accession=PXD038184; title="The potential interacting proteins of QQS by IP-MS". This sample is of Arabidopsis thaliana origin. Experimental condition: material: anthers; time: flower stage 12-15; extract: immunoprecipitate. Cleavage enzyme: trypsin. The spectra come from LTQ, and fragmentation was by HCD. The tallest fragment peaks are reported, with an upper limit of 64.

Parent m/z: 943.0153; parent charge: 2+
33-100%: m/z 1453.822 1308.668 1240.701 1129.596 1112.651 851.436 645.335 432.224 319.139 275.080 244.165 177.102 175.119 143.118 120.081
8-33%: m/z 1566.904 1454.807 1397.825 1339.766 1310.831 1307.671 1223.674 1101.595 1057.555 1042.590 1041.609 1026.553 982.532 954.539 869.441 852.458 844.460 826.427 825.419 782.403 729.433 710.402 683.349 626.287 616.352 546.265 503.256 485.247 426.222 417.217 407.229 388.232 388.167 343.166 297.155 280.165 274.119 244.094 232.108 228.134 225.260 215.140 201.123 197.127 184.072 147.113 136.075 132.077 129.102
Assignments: 175.119 -> y1 +R; 388.232 -> y3 +NV; 503.256 -> y4 +D; 616.352 -> y5 +L; 729.433 -> y6 +L; 1041.609 -> y9 +VNV; 1112.651 -> y10 +A; 1240.701 -> y11 +Q; 1339.766 -> y12 +V; 1453.822 -> y13 +N; 1566.904 -> y14 +L; 319.139 -> b2 +(cam)-FN; 432.224 -> b3 +L; 546.265 -> b4 +N; 645.335 -> b5 +V; 1057.555 -> b9; 485.247 -> y4-H2O; 1223.674 -> y11-NH3; 826.427 -> b7-H2O; 177.102 -> a1; 228.134 -> int(NL); 120.081 -> F immonium
Candidate: (cam)-FNLNVQAVNVLLDNVR
P(correct): 70%
Runners-up: another sequence or form (prob. 30%)
Observed mass: 1884.016 Da